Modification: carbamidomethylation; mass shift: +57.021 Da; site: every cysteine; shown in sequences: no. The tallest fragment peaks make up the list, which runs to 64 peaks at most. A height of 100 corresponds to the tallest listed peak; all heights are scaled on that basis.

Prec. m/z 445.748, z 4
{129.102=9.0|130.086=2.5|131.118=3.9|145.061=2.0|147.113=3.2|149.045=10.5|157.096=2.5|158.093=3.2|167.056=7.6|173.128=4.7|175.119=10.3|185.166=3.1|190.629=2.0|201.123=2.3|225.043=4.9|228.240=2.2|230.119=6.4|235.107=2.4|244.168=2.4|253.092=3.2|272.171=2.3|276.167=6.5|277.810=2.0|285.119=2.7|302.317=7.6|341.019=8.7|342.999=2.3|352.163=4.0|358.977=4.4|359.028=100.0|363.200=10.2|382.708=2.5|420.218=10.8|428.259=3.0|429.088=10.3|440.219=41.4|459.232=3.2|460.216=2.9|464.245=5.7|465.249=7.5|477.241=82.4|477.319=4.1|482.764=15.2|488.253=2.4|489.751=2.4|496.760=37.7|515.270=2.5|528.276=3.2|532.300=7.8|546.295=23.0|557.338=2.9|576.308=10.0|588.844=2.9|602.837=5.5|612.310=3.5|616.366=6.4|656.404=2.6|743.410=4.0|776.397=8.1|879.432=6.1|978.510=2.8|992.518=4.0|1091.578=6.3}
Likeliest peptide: LGKNDVHDIVLVGGSTR (0.99)
Elemental formula: C76H130N24O25; Monoisotopic mass: 1778.9639 Da; Share of listed intensity explained: 54%; Precursor neutral mass: 1778.963 Da
Peak labels: 175.119 [y1 +R], 276.167 [y2 +T], 363.200 [y3 +S], 420.218 [y4 +G], 477.241 [y5 +G], 576.308 [y6 +V], 528.276 [b5], 382.708 [b7^2+ +VH], 879.432 [b8 +D], 440.219 [b8^2+], 992.518 [b9 +I], 496.760 [b9^2+], 1091.578 [b10 +V], 546.295 [b10^2+], 602.837 [b11^2+ +L], 158.093 [y1-NH3], 459.232 [y5-H2O], 460.216 [y5-NH3], 230.119 [y5-H2O^2+], 488.253 [b9-NH3^2+], 129.102 [internal-VG-CO], 145.061 [internal-GS], 157.096 [internal-VG], 253.092 [internal-HD], 352.163 [internal-DVH], 465.249 [internal-VHDI]

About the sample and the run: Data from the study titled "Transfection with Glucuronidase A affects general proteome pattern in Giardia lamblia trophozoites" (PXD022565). Material from Giardia duodenalis assemblage B was analysed. Experimental condition: strain: WBC6; material: trophozoites; genotype: wild type (untransfected); medium: modified TYI-S-33. The peptides come from proteins digested with trypsin. Mass spectrometer: Q Exactive HF. Fragmentation method: HCD.